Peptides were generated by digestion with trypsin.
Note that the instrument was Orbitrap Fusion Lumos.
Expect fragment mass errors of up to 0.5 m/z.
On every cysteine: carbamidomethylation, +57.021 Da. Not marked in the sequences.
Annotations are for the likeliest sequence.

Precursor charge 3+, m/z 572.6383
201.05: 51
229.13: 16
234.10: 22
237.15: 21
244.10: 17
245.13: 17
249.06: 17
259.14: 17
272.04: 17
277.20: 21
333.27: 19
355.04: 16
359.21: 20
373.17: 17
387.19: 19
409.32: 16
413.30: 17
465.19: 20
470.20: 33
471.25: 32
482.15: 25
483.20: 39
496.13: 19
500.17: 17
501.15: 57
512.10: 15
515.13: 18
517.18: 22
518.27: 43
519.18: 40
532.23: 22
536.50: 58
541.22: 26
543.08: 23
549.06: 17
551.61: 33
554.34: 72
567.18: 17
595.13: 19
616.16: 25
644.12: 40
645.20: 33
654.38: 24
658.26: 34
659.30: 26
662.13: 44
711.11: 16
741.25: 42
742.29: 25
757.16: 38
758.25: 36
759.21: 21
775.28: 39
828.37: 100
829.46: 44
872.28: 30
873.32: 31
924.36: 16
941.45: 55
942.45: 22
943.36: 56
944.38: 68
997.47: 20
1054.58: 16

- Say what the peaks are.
  828.37 -> y8 | 941.45 -> y9 | 829.46 -> y8 13C | 662.13 -> b6 | 741.25 -> y7 | 775.28 -> b7 | 470.20 -> y4 | 541.22 -> y5 | 742.29 -> y7 13C | 654.38 -> y6 | 234.10 -> y2 | 942.45 -> y9 13C | 333.27 -> y3 | 249.06 -> a2 | 549.06 -> b5 | 1054.58 -> y10

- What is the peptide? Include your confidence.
  - M[+15.9949]ENASLLLSSLAHVSK - 99%

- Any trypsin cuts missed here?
  It has none.

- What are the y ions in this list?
  y2, y3, y4, y5, y6, y7, y8, y9 and y10.

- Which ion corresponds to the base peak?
  That's y8 at m/z 828.37, in other words the last 8 residues (SSLAHVSK), charge 1+.